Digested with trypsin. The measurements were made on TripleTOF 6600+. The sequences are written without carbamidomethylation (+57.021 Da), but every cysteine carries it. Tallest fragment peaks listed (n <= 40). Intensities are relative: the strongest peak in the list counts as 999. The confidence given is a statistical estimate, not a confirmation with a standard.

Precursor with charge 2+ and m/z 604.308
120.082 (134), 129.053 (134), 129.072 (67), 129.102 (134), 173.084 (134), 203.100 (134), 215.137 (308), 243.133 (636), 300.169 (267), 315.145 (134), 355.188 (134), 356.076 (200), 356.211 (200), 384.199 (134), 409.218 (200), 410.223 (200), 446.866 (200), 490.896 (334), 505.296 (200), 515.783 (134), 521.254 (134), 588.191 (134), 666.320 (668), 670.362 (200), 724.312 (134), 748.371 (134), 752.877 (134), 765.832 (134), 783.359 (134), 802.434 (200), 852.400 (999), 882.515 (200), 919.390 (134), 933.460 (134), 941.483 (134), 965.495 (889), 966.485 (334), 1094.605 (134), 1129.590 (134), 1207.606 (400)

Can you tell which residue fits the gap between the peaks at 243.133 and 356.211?
Taking the difference yields 113.078, in agreement with leucine or isoleucine (L/I), residue mass 113.084.

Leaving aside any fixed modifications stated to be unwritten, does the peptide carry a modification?
No.

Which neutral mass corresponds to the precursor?
Applying (m/z − 1.00728) × 2 yields 1206.601 Da.

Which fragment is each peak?
  120.08 F immonium
  215.14 a2
  243.13 b2
  300.17 int(LW)
  315.15 int(WQ)
  356.21 b3
  409.22 y3
  666.32 y5
  670.36 b5
  852.40 y6
  965.50 y7
  1207.61 p

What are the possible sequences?
LELWQESFR
Posterior probability: 0.98

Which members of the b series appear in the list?
b2, b3 and b5.